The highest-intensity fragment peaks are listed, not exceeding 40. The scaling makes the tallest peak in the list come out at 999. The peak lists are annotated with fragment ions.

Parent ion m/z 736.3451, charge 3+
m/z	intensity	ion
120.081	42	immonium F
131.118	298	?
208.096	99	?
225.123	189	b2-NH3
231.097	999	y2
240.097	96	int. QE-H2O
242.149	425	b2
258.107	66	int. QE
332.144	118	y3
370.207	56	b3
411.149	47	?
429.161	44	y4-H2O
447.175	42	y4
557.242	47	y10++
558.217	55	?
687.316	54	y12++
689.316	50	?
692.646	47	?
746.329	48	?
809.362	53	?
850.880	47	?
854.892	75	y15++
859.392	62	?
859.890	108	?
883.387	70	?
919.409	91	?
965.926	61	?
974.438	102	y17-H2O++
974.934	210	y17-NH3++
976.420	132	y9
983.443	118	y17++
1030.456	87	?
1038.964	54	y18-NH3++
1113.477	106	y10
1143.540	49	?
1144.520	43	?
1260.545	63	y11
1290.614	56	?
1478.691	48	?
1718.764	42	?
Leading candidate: LQQESTFLFHGNKTEDTPD
Posterior probability: 0.99
PTMs: none
Calculated monoisotopic mass: 2206.0178 Da
Mass error: -2.0 ppm
Cleavages seen: 10 of 18
From protein: Nuclear pore complex protein Nup50 (NUP50, Q9UKX7)
Position in protein: 230-248
Precursor neutral mass: 2206.013 Da
Residues the ladder does not order: L1-Q2, S5-F7, G11-E15, P18-D19

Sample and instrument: The specimen is from Homo sapiens. MS/MS fragmentation: HCD.